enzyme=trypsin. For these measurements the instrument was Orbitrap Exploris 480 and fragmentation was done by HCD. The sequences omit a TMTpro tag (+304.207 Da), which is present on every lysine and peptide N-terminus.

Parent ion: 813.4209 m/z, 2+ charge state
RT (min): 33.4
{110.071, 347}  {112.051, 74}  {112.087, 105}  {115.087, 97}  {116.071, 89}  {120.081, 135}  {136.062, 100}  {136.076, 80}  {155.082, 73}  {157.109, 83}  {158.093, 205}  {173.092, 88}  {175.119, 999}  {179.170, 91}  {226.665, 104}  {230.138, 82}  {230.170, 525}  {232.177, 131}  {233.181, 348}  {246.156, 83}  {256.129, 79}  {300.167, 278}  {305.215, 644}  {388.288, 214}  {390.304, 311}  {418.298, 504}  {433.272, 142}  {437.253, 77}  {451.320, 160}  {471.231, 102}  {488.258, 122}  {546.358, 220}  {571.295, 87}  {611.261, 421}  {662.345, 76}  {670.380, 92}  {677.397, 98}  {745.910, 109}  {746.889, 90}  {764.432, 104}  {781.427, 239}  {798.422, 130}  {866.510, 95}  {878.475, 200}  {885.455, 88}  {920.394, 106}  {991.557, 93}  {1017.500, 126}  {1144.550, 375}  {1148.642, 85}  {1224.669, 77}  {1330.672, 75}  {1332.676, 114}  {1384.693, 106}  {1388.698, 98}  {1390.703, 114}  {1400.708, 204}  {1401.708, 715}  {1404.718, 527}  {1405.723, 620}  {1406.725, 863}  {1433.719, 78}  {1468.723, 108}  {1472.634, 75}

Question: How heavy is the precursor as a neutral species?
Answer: Take the m/z, subtract 1.00728, multiply what remains by 2, and you get 1624.827 Da.

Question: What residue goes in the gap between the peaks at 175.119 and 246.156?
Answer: Subtraction gives 71.037, which matches the residue mass of alanine (A) (71.037).

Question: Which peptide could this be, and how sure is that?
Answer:
  IQMSNLM(ox)NQAR, 0.99

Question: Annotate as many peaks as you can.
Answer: 175.119 y1, 246.156 y2, 488.258 y4, 418.298 b1, 546.358 b2, 677.397 b3, 764.432 b4, 878.475 b5, 991.557 b6, 157.109 y1-H2O, 158.093 y1-NH3, 471.231 y4-NH3, 571.295 y5-CH4SO, 798.422 y7-CH4SO, 885.455 y8-CH4SO, 1144.550 y10-CH4SO, 1433.719 b10-H2O, 390.304 a1, 781.427 precursor-CH4SO(2+), 112.087 immonium R-NH3, 305.215 intact tag